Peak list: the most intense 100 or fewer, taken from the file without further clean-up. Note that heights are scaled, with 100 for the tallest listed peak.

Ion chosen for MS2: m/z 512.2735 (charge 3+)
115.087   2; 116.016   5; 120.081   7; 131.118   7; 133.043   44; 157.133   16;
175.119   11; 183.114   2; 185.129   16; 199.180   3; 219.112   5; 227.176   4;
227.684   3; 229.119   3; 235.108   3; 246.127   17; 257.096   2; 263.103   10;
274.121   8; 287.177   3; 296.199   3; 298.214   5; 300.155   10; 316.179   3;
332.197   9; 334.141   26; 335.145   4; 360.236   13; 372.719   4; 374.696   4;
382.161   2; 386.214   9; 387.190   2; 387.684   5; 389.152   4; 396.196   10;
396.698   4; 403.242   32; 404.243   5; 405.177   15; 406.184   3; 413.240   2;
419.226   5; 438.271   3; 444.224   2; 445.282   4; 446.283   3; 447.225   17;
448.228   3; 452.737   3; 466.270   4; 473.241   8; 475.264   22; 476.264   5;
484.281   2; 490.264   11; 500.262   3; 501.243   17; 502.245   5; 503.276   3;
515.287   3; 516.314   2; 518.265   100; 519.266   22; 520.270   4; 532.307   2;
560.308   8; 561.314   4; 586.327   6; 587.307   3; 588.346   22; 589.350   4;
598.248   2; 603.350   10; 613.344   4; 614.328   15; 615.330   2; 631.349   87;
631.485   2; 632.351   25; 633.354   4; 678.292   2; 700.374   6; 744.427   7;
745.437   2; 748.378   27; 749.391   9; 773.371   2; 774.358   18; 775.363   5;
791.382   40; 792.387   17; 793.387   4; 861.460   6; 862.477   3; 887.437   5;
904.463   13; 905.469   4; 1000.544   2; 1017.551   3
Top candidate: LADFALLC[+57.0215]LDGK[+43.0058]R
Assignment confidence: good, 90%
Alternatives: none found
PTMs: carbamidomethylation on C8 and carbamylation on K12
Explained intensity: 78%
Cleavages seen: 10 of 12
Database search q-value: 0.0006
Neutral mass: 1533.799 Da
Fragment assignments: 175.12 y1 | 403.24 y3 | 316.18 y5²⁺ | 791.38 y6 | 396.20 y6²⁺ | 452.74 y7²⁺ | 185.13 b2 | 300.16 b3 | 447.23 b4 | 518.27 b5 | 631.35 b6 | 744.43 b7 | 904.46 b8 | 1017.55 b9 | 386.21 y3-NH3 | 500.26 y4-H2O | 501.24 y4-NH3 | 614.33 y5-NH3 | 773.37 y6-H2O | 774.36 y6-NH3 | 387.19 y6-H2O²⁺ | 387.68 y6-NH3²⁺ | 887.44 y7-NH3 | 444.22 y7-NH3²⁺ | 613.34 b6-H2O | 157.13 a2 | 419.23 a4 | 490.26 a5 | 603.35 a6 | 199.18 int(LL-CO) | 219.11 int(FA) | 227.18 int(LL) | 229.12 int(LD) | 235.11 int(DF-CO) | 246.13 int(LC[+57.0215]-CO) | 263.10 int(DF) | 274.12 int(LC[+57.0215]) | 298.21 int(ALL) | 332.20 int(FAL) | 334.14 int(ADF) | 389.15 int(C[+57.0215]LD) | 405.18 int(ADFA) | 445.28 int(FALL) | 120.08 imm. F | 133.04 imm. C(cam) | 335.15 int(ADF) isotope | 396.70 y6²⁺ isotope | 404.24 y3 isotope | 406.18 int(ADFA) isotope | 448.23 b4 isotope | 502.25 y4-NH3 isotope | 519.27 b5 isotope | 520.27 b5 2nd isotope | 615.33 y5-NH3 isotope | 632.35 b6 isotope | 633.35 b6 2nd isotope | 745.44 b7 isotope | 775.36 y6-NH3 isotope | 792.39 y6 isotope | 793.39 y6 2nd isotope | 905.47 b8 isotope

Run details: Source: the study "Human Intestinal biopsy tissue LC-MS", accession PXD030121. The sample analysed here came from Homo sapiens. Proteomic analysis of colon biopsy tissue from ulcerative colitis patients, comparing responders and non-responders to infliximab, and severe versus mild disease without infliximab history. The aim is to identify candidate drug targets and predictors of non-response to infliximab. Experimental condition: material: colon biopsy tissue; clinical group: severe ulcerative colitis; treatment: none (no infliximab history). enzyme=trypsin. Spectra were recorded on Orbitrap Exploris 480 using HCD fragmentation.